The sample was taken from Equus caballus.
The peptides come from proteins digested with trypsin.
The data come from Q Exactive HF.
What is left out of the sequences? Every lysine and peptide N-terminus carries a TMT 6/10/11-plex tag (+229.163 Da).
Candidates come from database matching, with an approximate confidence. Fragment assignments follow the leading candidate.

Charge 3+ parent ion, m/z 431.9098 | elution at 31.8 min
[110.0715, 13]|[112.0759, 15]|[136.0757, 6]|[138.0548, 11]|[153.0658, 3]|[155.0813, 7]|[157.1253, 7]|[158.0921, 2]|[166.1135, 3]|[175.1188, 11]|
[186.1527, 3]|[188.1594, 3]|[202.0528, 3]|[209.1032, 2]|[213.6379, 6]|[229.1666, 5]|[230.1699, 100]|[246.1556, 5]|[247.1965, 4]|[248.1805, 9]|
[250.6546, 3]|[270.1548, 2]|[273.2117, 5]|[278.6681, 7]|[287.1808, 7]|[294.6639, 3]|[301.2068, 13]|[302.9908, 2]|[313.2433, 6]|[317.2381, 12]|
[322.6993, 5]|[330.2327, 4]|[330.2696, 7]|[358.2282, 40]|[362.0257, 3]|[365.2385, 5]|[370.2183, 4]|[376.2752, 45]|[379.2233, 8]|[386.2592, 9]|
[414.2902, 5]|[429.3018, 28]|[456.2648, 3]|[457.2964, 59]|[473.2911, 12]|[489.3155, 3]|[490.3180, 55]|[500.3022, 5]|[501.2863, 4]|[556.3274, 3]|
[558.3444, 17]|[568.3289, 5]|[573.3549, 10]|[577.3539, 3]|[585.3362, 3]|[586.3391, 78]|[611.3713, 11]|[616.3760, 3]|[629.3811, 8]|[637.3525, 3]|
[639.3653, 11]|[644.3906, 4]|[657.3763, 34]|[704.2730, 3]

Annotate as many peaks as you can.
230.1699 (intact tag); 586.3391 (b4); 457.2964 (b3); 490.3180 (y2); 376.2752 (y1); 358.2282 (b2); 657.3763 (b5); 429.3018 (a3); 558.3444 (a4); 301.2068 (b1); 473.2911 (y2-17); 639.3653 (b5-18); 573.3549 (y3-64); 629.3811 (a5); 273.2117 (a1); 568.3289 (b4-18); 644.3906 (y4-64); 330.2327 (a2); 637.3525 (y3)

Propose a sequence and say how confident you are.
AGVEAM[Oxidation]NK - 0.99

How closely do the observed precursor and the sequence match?
Expected m/z 431.9127; deviation -6.8 ppm.

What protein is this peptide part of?
2,4-dienoyl-CoA reductase [(3E)-enoyl-CoA-producing], mitochondrial (DECR1, F6YPT0), residues 211 to 218.

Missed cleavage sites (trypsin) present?
None.